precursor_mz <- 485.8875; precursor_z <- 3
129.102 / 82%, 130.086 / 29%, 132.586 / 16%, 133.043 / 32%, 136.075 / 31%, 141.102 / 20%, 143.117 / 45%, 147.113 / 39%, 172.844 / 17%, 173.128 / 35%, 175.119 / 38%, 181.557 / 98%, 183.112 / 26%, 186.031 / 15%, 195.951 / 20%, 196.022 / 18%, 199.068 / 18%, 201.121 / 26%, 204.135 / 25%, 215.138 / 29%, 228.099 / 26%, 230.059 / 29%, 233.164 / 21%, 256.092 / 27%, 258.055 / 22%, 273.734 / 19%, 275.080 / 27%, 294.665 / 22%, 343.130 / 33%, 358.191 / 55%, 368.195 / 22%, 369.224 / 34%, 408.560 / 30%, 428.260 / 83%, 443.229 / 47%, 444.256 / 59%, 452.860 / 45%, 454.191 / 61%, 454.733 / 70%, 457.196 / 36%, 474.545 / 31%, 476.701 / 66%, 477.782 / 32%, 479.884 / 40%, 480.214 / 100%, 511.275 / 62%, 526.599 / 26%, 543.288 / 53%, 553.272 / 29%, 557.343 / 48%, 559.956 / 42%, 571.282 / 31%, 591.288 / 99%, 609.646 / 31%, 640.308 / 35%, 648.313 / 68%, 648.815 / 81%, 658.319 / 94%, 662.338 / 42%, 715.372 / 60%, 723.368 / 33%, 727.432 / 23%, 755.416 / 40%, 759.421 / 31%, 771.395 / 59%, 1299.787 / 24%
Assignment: C(+57.02)NC(+57.02)IHIDDGPVR, 99%
Mods: carbamidomethylation on C1 and carbamidomethylation on C3
Theoretical neutral mass: 1454.6395 Da
Cleavages seen: 9 of 11
Protein match: C-X-C motif chemokine 10 (Cxcl10, P17515)
Position in protein: 30-41
Species: Mus musculus
Stretches of unproven order: G9-V11
Annotated peaks: 133.04 [a1+] | 175.12 [y1+] | 258.06 [b2-NH3+] | 275.08 [b2+] | 343.13 [b5++] | 428.26 [y4+] | 454.73 [y8++] | 479.88 [parent-H2O+++] | 480.21 [parent-NH3+++] | 511.28 [y9++] | 543.29 [y5+] | 591.29 [y10++] | 640.31 [y6-H2O+] | 648.31 [y11++] | 648.82 [y11++ isotope] | 658.32 [y6+] | 771.40 [y7+]

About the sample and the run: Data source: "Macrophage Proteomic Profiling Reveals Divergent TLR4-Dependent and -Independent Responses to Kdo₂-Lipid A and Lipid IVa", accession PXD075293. The biological source of the sample is Mus musculus. Sample conditions: strain: immortalized bone-marrow-derived macrophages (iBMDM); material: cells; genotype: wild type; treatment: Pam3CSK4 priming then transfected Kdo2-lipid A (double stimulation); time: 6 h priming then 24 h transfection. Proteins were digested with trypsin. Fragmentation: HCD; instrument: LTQ Orbitrap Elite.